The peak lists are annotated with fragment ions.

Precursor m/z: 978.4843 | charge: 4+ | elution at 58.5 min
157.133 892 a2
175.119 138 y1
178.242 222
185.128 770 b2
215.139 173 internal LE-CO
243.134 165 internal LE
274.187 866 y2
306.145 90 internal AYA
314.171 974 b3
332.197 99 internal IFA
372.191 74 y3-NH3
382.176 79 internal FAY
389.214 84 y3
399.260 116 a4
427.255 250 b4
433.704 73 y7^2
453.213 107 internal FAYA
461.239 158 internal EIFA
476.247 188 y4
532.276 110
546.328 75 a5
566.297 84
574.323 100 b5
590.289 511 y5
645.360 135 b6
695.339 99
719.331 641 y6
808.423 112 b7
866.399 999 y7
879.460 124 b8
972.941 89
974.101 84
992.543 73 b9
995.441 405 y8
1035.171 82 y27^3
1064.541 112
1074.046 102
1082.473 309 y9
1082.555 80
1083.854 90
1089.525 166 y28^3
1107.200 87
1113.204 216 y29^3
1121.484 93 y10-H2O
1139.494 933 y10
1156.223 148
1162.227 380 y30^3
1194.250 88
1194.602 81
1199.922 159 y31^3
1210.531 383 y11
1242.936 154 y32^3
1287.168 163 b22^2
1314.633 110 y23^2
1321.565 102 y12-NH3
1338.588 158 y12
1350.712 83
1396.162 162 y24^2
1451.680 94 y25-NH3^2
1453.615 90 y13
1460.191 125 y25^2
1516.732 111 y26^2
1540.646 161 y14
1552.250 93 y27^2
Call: ALEIFAYALQYFKEQ(deam)ALKELSDQAGSEFENSDVR
Conf.: 60%
Lower-ranked matches: ALEIFAYALQYFKEQALKELSDQAGSEFENSDVR selected as M+1, probability 20%; ALEIFAYALQ(deam)YFKEQALKELSDQAGSEFENSDVR, probability 5%; none of these, probability 15%
Protein: Heat shock 70 kDa protein 12A (HSPA12A, O43301)
Observed mass: 3909.908 Da

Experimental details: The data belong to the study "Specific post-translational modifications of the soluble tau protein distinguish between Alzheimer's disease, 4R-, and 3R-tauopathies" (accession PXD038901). The analysed material came from Homo sapiens. Recorded for this sample: material: post mortem brain cortex. Enzymatic digestion was performed using trypsin. Fragmentation by HCD; spectra measured on Orbitrap Fusion Lumos.